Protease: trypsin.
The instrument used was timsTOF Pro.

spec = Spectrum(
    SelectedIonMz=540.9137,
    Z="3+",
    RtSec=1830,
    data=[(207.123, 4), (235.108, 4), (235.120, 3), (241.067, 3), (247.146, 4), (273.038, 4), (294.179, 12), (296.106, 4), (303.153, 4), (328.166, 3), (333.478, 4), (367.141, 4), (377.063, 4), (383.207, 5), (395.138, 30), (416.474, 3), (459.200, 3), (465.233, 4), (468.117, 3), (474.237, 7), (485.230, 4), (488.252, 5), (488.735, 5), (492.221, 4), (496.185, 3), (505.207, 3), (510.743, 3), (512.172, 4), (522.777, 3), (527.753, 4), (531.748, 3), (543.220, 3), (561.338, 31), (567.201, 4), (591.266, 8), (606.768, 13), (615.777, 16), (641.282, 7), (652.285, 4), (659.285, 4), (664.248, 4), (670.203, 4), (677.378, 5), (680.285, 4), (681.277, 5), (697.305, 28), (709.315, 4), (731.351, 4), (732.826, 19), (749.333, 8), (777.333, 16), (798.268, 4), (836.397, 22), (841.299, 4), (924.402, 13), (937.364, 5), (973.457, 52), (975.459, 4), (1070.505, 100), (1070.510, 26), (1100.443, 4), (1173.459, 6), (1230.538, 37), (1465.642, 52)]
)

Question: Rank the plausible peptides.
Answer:
#1 GVAYC(+57.02)PHC(+57.02)DGPLFK [confident, 99%]

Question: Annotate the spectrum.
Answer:
294.179  y2 +FK
561.338  y5 +GPL
836.397  y7 +C(+57.02)D
973.457  y8 +H
1070.510  y9 +P
1230.538  y10 +C(+57.02)
615.777  y10^2
697.305  y11^2 +Y
732.826  y12^2 +A
606.768  y10-H2O^2
395.138  internal AYC(+57.02)
567.201  internal PHC(+57.02)DG
664.248  internal PHC(+57.02)DGP

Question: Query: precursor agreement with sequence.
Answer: By calculation the m/z is 540.9148, which means an error of -2.0 ppm.